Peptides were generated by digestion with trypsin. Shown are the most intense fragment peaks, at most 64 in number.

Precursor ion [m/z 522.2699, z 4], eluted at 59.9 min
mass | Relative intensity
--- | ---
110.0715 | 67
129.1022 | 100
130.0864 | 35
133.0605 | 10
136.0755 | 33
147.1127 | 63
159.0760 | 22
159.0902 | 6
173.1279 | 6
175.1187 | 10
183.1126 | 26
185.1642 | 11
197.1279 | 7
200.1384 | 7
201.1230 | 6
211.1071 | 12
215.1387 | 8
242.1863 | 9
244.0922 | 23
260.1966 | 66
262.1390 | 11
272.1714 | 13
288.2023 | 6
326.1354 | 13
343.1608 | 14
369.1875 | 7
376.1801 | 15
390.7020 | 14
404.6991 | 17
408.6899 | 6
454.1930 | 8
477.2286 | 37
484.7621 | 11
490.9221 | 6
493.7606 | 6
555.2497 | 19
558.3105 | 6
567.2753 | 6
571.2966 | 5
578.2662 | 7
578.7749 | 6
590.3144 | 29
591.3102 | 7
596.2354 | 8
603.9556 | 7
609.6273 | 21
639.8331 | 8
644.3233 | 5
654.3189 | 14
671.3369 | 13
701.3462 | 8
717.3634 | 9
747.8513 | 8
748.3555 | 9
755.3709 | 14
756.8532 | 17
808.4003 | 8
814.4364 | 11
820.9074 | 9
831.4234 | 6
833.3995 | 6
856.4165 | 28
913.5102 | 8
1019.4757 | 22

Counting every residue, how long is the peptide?
18 residues.

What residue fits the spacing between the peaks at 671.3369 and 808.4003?
Peak-to-peak difference 137.0634; matches histidine (H), residue mass 137.0589.

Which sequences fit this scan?
1. DAKENLHYTTVADRPDIK (prob. 0.99)

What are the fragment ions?
ion	m/z
immonium H	110.0715
y1-H2O	129.1022
y1-NH3	130.0864
immonium Y	136.0755
y1	147.1127
a2	159.0760
internal-TV-CO	173.1279
internal-TV-H2O	183.1126
internal-AK	200.1384
internal-TV	201.1230
y2-H2O	242.1863
internal-EN	244.0922
y2	260.1966
internal-DRP	369.1875
b7++	404.6991
b8-H2O++	477.2286
y10++	558.3105
b10-H2O++	578.2662
b10-NH3++	578.7749
y15+++	591.3102
b16+++	609.6273
y11++	639.8331
b6-NH3	654.3189
b6	671.3369
b7	808.4003
y7	814.4364
b15++	856.4165
y8	913.5102